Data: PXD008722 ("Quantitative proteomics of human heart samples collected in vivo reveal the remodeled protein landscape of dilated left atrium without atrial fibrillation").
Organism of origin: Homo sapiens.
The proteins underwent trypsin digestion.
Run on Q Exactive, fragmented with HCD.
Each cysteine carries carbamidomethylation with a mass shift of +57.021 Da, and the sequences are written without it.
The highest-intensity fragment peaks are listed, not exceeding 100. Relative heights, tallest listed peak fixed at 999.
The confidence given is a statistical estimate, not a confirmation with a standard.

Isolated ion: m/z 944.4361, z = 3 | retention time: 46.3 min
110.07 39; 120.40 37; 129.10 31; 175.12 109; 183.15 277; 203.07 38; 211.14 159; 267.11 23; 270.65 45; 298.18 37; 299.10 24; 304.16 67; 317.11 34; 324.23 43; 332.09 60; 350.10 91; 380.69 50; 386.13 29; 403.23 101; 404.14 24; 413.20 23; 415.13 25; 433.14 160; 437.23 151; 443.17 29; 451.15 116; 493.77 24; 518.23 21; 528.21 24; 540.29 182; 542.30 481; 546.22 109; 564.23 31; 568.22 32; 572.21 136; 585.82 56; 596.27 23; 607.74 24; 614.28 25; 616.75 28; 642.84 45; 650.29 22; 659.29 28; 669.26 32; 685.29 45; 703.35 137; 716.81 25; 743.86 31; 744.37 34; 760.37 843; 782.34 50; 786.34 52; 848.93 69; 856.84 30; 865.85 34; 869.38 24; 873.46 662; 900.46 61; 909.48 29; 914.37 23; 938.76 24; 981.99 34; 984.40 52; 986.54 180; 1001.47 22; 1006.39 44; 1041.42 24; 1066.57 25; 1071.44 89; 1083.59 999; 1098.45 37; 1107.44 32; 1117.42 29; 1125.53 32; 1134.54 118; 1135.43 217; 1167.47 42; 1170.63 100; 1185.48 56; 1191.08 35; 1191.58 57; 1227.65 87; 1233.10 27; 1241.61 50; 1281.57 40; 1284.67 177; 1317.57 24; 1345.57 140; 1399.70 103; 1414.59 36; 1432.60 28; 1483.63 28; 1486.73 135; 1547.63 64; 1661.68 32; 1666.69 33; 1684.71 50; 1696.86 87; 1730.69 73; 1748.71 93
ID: DSM[Oxidation]TISW[Dioxidation]HEPLSDGGSPILGYHVER
Conf.: 90%
Modified residues: oxidation on M3 and dioxidation on W7 | Monoisotopic mass: 2830.2868 Da | Bonds covered: 22 of 24 | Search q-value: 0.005 | From protein: Titin (TTN, Q8WZ42) | Protein positions: 22200-22224 | Organism: Homo sapiens | Measured neutral mass: 2830.286 Da
Explained peaks: 110.07 H immonium, 175.12 y1, 183.15 internal-PL-CO, 203.07 b2, 211.14 internal-PL, 267.11 internal-HE, 270.65 y4(2+), 298.18 internal-PLS, 304.16 y2, 317.11 internal-SDGG, 324.23 internal-PIL, 332.09 b3-H2O, 350.10 b3, 380.69 y6(2+), 403.23 y3, 413.20 internal-PLSD, 433.14 b4-H2O, 437.23 y7(2+), 443.17 internal-SW[Dioxidation]H, 451.15 b4, 493.77 y8(2+), 540.29 y4, 542.30 y9(2+), 546.22 b5-H2O, 564.23 b5, 568.22 b9(2+), 572.21 internal-SW[Dioxidation]HE, 585.82 y10(2+), 607.74 b10-H2O(2+), 616.75 b10(2+), 642.84 y12(2+), 703.35 y5, 716.81 b12(2+), 743.86 y14(2+), 744.37 y14(2+)+i, 760.37 y6, 848.93 y16(2+), 865.85 b16-H2O(2+), 873.46 y7, 914.37 b17-H2O(2+), 938.76 precursor-NH3(3+), 981.99 y18(2+), 986.54 y8, 1006.39 b8, 1066.57 y9-NH3, 1071.44 b9-CH4SO, 1083.59 y9, 1107.44 a9, 1117.42 b9-H2O, 1125.53 y20-H2O(2+), 1134.54 y20(2+), 1135.43 b9, 1170.63 y10, 1191.08 y21(2+), 1191.58 y21(2+)+i, 1227.65 y11, 1241.61 y22(2+), 1281.57 b11-CH4SO, 1284.67 y12, 1317.57 a11, 1345.57 b11, 1399.70 y13, 1414.59 b12-H2O, 1432.60 b12, 1483.63 b13-CH4SO, 1486.73 y14, 1547.63 b13, 1661.68 b15, 1684.71 b16-CH4SO, 1696.86 y16, 1730.69 b16-H2O, 1748.71 b16